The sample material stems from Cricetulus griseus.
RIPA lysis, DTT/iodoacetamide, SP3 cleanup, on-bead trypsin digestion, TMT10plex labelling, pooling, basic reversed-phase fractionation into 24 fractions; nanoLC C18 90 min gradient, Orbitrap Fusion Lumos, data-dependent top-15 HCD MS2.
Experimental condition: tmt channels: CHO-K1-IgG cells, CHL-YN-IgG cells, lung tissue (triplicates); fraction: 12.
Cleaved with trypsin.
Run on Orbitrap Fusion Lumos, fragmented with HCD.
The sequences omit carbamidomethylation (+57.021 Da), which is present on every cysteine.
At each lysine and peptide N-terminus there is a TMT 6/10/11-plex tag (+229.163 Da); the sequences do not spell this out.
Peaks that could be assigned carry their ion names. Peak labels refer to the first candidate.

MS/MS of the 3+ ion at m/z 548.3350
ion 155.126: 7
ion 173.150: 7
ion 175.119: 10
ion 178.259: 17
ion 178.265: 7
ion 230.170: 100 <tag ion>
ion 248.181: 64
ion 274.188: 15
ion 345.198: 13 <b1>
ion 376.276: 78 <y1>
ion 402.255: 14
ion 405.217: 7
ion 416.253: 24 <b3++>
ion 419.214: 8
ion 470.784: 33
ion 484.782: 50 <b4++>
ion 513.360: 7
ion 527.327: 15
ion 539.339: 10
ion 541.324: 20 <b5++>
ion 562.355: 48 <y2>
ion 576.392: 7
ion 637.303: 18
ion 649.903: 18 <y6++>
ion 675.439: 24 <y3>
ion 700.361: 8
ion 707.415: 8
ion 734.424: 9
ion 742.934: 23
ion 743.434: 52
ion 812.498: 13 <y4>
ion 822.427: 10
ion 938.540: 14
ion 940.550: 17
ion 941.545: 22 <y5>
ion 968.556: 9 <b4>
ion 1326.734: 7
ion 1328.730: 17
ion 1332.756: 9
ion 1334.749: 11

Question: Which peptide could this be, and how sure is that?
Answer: DKEHLWK (prob. 99%)